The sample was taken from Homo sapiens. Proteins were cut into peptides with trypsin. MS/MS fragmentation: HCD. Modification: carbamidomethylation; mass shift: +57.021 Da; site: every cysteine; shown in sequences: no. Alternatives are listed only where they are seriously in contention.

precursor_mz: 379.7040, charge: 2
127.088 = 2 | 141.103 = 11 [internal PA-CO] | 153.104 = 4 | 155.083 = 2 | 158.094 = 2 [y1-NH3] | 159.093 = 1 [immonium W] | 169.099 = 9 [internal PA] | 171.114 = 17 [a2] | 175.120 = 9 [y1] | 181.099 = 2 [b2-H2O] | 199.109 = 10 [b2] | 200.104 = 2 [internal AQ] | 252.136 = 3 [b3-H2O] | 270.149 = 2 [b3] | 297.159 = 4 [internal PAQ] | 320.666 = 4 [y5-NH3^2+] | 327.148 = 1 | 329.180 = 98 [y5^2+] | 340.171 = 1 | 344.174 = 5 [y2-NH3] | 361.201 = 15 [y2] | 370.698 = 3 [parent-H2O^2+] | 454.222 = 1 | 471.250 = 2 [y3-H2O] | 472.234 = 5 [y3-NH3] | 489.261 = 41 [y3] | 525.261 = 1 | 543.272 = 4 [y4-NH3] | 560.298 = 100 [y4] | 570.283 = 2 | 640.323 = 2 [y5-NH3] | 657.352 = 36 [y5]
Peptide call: TPAQWR
Estimated confidence: 99%
Modifications: none
Calculated monoisotopic mass: 757.3871 Da
Backbone bonds with an ion: 5 of 5
Protein: BolA-like protein 1 (BOLA1, Q9Y3E2)
Residues: 110-115
Organism: Homo sapiens
Observed mass: 757.393 Da
Order not fixed by the main ion series: none